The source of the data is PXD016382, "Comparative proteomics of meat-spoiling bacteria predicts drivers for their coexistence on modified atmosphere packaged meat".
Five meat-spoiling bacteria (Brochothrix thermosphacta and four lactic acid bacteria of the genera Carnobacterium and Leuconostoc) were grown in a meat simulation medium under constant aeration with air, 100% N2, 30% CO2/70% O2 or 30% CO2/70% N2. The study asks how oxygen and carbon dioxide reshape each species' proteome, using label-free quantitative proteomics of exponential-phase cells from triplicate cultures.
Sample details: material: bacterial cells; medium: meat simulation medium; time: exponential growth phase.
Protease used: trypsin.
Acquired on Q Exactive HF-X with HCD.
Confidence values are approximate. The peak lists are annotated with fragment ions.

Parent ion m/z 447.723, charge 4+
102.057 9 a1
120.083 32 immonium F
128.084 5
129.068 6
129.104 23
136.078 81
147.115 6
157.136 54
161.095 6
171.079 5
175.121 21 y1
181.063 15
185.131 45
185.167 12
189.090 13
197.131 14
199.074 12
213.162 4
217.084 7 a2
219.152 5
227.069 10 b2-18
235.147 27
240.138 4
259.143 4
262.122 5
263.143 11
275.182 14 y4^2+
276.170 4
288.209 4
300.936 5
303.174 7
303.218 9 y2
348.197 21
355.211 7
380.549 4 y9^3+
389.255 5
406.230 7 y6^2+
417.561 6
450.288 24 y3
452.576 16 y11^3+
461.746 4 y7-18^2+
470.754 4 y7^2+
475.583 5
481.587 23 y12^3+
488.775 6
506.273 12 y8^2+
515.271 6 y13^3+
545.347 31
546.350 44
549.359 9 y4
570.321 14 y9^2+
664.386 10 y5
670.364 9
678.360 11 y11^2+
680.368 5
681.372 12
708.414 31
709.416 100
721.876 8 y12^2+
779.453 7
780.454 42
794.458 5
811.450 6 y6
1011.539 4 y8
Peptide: EDTSSEKAEFDVFKR
Confidence in the match: 0.99
Chemical formula: C77H118N20O29 | Intensity explained: 27% | Bond coverage: 12 of 14 | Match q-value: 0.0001 | Protein match: Cell division protein FtsZ (ftsZ, A0AAW9K2R4) | Position in protein: 384-398 | Species: Carnobacterium maltaromaticum | Measured neutral mass: 1786.863 Da